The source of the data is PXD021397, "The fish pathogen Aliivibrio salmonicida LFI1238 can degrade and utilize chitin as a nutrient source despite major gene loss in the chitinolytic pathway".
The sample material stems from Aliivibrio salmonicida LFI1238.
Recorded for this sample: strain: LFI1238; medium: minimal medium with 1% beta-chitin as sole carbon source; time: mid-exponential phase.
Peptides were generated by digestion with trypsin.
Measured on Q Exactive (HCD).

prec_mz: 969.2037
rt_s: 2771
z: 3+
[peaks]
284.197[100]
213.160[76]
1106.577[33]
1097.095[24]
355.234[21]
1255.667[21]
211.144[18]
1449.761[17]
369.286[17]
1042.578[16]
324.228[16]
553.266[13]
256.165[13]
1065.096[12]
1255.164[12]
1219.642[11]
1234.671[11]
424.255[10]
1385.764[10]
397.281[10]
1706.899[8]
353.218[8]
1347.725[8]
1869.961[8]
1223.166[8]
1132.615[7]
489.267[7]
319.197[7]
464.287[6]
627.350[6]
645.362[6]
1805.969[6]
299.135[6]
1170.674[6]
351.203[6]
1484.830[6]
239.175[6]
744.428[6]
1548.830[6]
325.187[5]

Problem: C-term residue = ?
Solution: Lysine, written K.

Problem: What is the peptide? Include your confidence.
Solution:
  IVAIASSAPIIYSAVSQKPETIISM[+15.9949]TAK | 99%

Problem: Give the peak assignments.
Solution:
  211.144 internal PI
  213.160 b2
  256.165 internal AIA
  284.197 b3
  319.197 y3
  324.228 internal PII
  355.234 internal VAIA
  369.286 a4
  397.281 b4
  489.267 y5-CH4SO
  553.266 y5
  645.362 internal PIIYSA
  1042.578 y10-CH4SO
  1065.096 y20-CH4SO²⁺
  1097.095 y20²⁺
  1106.577 y10
  1132.615 y21²⁺
  1170.674 y11-CH4SO
  1219.642 y23²⁺
  1223.166 y24-CH4SO²⁺
  1234.671 y11
  1255.164 y24²⁺
  1255.667 y24²⁺ M+1
  1385.764 y13-CH4SO
  1449.761 y13
  1484.830 y14-CH4SO
  1548.830 y14
  1706.899 y16
  1805.969 y17-CH4SO
  1869.961 y17

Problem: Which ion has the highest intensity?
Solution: The ion at m/z 284.197 is b3, corresponding to the first 3 residues (IVA), charge 1+.

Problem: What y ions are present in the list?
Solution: y3, y5, y10, y11, y13, y14, y16, y17, y20, y21, y23 and y24.

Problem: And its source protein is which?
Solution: Iron ion ABC transporter, periplasmic component (VSAL_p320_27, B6ET68), residues 42 to 69.